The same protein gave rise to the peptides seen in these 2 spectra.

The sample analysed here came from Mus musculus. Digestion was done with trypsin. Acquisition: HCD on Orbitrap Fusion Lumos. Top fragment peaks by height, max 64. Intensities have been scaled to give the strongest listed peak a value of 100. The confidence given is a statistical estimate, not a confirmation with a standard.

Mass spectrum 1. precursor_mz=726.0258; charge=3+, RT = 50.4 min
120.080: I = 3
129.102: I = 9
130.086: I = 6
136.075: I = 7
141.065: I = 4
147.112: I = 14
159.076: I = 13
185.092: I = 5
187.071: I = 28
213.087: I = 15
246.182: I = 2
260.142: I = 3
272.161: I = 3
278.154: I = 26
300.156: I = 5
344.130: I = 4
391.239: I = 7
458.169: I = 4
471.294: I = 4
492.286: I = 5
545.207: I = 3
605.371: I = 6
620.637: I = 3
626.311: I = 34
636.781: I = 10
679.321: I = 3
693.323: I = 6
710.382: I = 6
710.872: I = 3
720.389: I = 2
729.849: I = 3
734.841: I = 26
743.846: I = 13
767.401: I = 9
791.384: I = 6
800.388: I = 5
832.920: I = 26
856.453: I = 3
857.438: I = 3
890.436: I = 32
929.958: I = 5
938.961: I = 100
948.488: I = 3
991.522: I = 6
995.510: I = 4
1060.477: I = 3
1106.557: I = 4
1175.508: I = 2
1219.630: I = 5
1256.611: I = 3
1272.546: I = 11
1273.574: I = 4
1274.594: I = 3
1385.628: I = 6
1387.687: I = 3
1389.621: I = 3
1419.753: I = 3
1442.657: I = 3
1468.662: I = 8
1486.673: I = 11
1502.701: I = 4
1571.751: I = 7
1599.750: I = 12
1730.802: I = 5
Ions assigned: 129.102 (y1-H2O) | 130.086 (y1-NH3) | 147.112 (y1) | 159.076 (a2) | 185.092 (PD-CO internal) | 187.071 (b2) | 213.087 (PD internal) | 260.142 (y2-H2O) | 272.161 (a3) | 278.154 (y2) | 300.156 (b3) | 344.130 (PDM internal) | 391.239 (y3) | 458.169 (PDMN internal) | 492.286 (y4) | 545.207 (PDMNS internal) | 605.371 (y5) | 626.311 (y16(3+)) | 710.382 (y12(2+)) | 720.389 (y6) | 767.401 (y13(2+)) | 832.920 (y14(2+)) | 890.436 (y15(2+)) | 929.958 (y16-H2O(2+)) | 938.961 (y16(2+)) | 991.522 (y8) | 995.510 (y17(2+)) | 1106.557 (y9) | 1219.630 (y10) | 1419.753 (y12)
Ranking:
1. GEIPDMNSILDRDDLTIMK (prob. 99%)

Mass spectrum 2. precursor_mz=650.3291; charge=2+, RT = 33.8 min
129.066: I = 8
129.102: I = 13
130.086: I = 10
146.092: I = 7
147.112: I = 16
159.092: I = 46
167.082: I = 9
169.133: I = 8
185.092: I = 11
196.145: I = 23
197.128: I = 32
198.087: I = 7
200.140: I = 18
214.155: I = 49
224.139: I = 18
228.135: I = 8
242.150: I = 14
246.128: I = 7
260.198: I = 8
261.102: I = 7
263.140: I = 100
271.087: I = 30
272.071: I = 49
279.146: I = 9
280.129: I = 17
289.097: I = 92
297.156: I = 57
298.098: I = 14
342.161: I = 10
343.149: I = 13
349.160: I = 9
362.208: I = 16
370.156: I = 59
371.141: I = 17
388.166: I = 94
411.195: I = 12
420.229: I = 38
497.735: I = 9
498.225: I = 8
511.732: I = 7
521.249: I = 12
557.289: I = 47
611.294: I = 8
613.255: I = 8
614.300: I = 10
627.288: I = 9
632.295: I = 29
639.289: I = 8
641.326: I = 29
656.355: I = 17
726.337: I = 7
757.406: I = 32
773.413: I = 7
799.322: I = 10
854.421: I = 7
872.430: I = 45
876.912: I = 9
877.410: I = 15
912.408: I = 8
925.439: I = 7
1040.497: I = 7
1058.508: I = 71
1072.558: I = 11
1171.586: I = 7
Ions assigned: 129.102 (y1-H2O) | 130.086 (y1-NH3) | 147.112 (y1) | 159.092 (imm(W)) | 214.155 (a2) | 224.139 (b2-H2O) | 242.150 (b2) | 260.198 (y2) | 420.229 (y3) | 511.732 (b8-H2O(2+)) | 521.249 (y8-NH3(2+)) | 557.289 (y4) | 627.288 (b5-NH3) | 641.326 (p-H2O(2+)) | 656.355 (y5) | 726.337 (b6-NH3) | 757.406 (y6) | 854.421 (y7-H2O) | 872.430 (y7) | 1040.497 (y8-H2O) | 1058.508 (y8) | 1171.586 (y9)
Ranking:
1. QLWDTVHC(+57.02)LK (prob. 99%)

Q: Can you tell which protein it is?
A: Glycogen [starch] synthase, liver (Gys2, Q8VCB3).

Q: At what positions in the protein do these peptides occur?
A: QLWDTVHCLK (388-397), GEIPDMNSILDRDDLTIMK (411-429).

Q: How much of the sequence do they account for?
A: 29/704 residues (4%).